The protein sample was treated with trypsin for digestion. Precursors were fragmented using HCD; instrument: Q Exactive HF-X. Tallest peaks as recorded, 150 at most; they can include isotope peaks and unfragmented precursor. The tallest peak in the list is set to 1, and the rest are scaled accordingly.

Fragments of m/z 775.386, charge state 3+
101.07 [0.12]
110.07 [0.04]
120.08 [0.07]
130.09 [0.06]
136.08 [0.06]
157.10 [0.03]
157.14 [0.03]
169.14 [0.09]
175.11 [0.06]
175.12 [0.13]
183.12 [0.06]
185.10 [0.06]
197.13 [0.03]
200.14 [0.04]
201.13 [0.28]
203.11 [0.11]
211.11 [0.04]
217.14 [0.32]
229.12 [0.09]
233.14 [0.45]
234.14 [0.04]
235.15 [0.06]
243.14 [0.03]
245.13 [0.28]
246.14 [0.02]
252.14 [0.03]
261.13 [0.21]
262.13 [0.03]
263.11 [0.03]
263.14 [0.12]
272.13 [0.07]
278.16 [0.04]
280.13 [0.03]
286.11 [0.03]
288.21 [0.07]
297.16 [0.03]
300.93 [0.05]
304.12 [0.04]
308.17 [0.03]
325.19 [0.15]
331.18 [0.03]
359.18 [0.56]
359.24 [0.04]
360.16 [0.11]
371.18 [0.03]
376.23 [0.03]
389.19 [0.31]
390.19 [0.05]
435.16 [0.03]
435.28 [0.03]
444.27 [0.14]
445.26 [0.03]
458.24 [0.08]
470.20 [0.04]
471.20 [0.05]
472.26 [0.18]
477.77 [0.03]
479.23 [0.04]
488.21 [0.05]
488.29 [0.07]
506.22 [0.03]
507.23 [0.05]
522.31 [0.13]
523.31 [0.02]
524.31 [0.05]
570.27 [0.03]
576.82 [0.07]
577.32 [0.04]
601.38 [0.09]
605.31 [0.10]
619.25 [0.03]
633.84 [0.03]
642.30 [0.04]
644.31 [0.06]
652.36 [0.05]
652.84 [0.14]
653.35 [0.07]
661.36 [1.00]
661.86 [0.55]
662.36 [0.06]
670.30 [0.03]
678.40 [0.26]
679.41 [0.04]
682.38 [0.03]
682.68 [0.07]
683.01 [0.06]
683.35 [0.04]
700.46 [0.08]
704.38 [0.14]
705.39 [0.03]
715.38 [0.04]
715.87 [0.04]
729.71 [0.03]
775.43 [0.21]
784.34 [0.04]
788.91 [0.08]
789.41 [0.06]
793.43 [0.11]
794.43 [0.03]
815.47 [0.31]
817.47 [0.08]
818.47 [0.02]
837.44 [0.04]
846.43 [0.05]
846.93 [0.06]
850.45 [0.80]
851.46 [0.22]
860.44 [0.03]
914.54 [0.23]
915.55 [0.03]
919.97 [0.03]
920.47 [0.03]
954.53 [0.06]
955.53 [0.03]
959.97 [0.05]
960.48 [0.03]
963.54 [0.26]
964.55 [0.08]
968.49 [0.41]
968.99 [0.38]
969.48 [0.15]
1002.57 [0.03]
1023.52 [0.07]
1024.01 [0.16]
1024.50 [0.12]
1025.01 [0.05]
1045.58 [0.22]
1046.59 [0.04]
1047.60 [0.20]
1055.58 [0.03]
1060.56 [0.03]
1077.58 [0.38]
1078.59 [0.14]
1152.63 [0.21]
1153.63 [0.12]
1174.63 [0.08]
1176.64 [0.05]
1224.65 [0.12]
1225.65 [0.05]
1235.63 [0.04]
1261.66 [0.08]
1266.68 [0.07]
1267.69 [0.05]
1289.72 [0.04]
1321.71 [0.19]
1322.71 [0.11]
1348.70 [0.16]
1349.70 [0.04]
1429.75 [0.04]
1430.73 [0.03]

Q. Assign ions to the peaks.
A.
233.14: a2
968.49: y16²⁺
968.99: y16²⁺ M+1
389.19: b3
1152.63: y10
261.13: b2
1024.01: y17-NH3²⁺
969.48: y16²⁺ M+2
325.19: b3-CH4SO
704.38: y6
175.12: y1
101.07: imm(Q)
1153.63: y10 M+1
1024.50: y17-NH3²⁺ M+1
360.16: int. PFD
605.31: y5
458.24: y4
788.91: y13²⁺
817.47: y7
1266.68: y11
120.08: imm(F)
1023.52: y17-H2O²⁺
576.82: y10²⁺
954.53: y8
136.08: imm(Y)
789.41: y13²⁺ M+1
846.93: y14²⁺ M+1
1267.69: y11 M+1
846.43: y14²⁺
959.97: y16-NH3²⁺
1025.01: y17-NH3²⁺ M+2
507.23: int. PFDF
390.19: b3 M+1
577.32: y10²⁺ M+1
784.34: int. PFDFYN
715.38: y12²⁺
110.07: imm(H)
234.14: a2 M+1
715.87: y12²⁺ M+1
1429.75: y12
633.84: y11²⁺
920.47: y15²⁺ M+1
705.39: y6 M+1
477.77: y8²⁺
919.97: y15²⁺
960.48: y16-NH3²⁺ M+1
197.13: b2-CH4SO
1055.58: y9
670.30: int. PFDFY
955.53: y8 M+1
371.18: b3-H2O
818.47: y7 M+1

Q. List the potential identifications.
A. {"M(ox)IQPFDFYNPTHIVFGPER": 0.99}

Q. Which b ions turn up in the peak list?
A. b2 and b3.

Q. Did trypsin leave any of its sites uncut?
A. The peptide contains none.